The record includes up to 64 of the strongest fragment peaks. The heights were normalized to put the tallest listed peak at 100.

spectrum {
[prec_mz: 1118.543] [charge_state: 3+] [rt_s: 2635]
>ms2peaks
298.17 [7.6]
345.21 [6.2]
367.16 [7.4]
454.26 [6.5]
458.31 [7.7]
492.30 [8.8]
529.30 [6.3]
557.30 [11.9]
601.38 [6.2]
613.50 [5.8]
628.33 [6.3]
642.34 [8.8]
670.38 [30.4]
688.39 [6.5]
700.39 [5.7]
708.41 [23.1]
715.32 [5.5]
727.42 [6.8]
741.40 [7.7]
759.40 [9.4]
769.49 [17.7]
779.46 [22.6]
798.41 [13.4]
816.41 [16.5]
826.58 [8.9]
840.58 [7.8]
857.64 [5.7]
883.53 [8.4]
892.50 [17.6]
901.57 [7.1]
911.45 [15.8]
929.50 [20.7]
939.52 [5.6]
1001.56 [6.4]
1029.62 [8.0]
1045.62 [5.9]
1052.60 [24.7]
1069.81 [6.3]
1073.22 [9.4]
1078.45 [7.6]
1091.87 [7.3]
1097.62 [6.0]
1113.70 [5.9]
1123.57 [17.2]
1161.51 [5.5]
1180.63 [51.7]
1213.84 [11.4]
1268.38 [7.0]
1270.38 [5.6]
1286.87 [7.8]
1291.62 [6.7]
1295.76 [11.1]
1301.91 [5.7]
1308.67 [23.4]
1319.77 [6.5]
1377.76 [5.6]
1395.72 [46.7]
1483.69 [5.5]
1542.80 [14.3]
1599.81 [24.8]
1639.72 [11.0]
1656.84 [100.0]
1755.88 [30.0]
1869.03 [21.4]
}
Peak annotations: y(3) (345.21) | b(5)-H2O (454.26) | y(4) (492.30) | b(7)-H2O (670.38) | b(7) (688.39) | y(6) (708.41) | b(8)-H2O (741.40) | b(8) (759.40) | y(7) (779.46) | b(9)-H2O (798.41) | b(9) (816.41) | b(17)-H2O++ (840.58) | y(8) (892.50) | a(10) (901.57) | b(10)-H2O (911.45) | b(10) (929.50) | y(9) (1052.60) | b(12) (1097.62) | y(10) (1123.57) | y(11) (1180.63) | y(12)-NH3 (1291.62) | y(12) (1308.67) | y(13)-H2O (1377.76) | y(13) (1395.72) | y(14) (1542.80) | y(15) (1599.81) | y(16)-NH3 (1639.72) | y(16) (1656.84) | y(17) (1755.88) | y(18) (1869.03)
Top hit: AVETATDAGIPAEC(cam)VLVGGFSQGAC(cam)LASEFVAR, 99%
Mods: carbamidomethylation on C14 and carbamidomethylation on C25; Elemental formula: C144H229N39O49S2; Monoisotopic mass: 3352.6068 Da; Cleavages seen: 20 of 32; Observed mass: 3352.607 Da; Residues whose order the peaks leave open: A1-D7, P11-A12, E13-V15, S28-E29, V31-R33

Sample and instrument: Sample conditions: run type: fraction series; organism: Candidatus Nanohaloarchaeum antarcticus with Halorubrum lacusprofundi (enrichment co-culture); material: cells (whole cell protein extract); extract: SDS-PAGE gel slice, in-gel trypsin digest; fraction: gel slice below 52 kDa. Cleavage enzyme: trypsin. The experiment used Orbitrap Fusion Lumos as its mass spectrometer. Fragment m/z values are accurate only to about 0.5.